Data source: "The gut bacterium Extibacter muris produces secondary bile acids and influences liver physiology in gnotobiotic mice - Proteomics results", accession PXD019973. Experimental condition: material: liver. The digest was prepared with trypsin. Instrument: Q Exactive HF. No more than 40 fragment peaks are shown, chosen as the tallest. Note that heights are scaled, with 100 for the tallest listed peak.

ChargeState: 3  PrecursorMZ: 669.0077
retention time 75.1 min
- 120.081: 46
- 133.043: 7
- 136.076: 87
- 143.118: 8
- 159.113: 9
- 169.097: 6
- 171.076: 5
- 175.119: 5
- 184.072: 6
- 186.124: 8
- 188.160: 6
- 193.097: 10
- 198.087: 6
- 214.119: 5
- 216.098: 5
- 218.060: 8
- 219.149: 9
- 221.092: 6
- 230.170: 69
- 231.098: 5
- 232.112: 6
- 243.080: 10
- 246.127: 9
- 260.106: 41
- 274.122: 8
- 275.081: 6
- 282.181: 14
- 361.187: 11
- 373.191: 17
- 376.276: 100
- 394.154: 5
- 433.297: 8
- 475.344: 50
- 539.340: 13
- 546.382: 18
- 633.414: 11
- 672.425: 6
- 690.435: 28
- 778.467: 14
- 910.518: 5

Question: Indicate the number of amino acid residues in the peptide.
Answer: Length: 17 residues.

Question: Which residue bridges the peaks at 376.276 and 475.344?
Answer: The observed gap, 99.068, agrees with the residue mass of valine (V), 99.068.

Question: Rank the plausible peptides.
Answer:
1. VC(cam)LIGC(cam)GFSTGYGSAVK(tmt) [confident, 99%]

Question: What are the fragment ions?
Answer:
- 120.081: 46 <F immonium>
- 133.043: 7 <C(cam) immonium>
- 136.076: 87 <Y immonium>
- 143.118: 8 <?>
- 159.113: 9 <?>
- 169.097: 6 <?>
- 171.076: 5 <?>
- 175.119: 5 <?>
- 184.072: 6 <?>
- 186.124: 8 <?>
- 188.160: 6 <?>
- 193.097: 10 <internal-GY-CO>
- 198.087: 6 <internal-GSA-H2O>
- 214.119: 5 <?>
- 216.098: 5 <internal-GSA>
- 218.060: 8 <internal-GC(cam)>
- 219.149: 9 <?>
- 221.092: 6 <internal-GY>
- 230.170: 69 <whole tag>
- 231.098: 5 <?>
- 232.112: 6 <a(2)>
- 243.080: 10 <?>
- 246.127: 9 <internal-C(cam)L-CO>
- 260.106: 41 <b(2)>
- 274.122: 8 <internal-C(cam)L>
- 275.081: 6 <internal-GC(cam)G>
- 282.181: 14 <?>
- 361.187: 11 <?>
- 373.191: 17 <b(3)>
- 376.276: 100 <y(1)>
- 394.154: 5 <?>
- 433.297: 8 <?>
- 475.344: 50 <y(2)>
- 539.340: 13 <?>
- 546.382: 18 <y(3)>
- 633.414: 11 <y(4)>
- 672.425: 6 <y(5)-H2O>
- 690.435: 28 <y(5)>
- 778.467: 14 <?>
- 910.518: 5 <y(7)>

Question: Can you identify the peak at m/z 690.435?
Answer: The m/z 690.435 peak is y(5), meaning the last 5 residues (GSAVK), charge 1+.

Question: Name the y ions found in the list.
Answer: y1, y2, y3, y4, y5 and y7.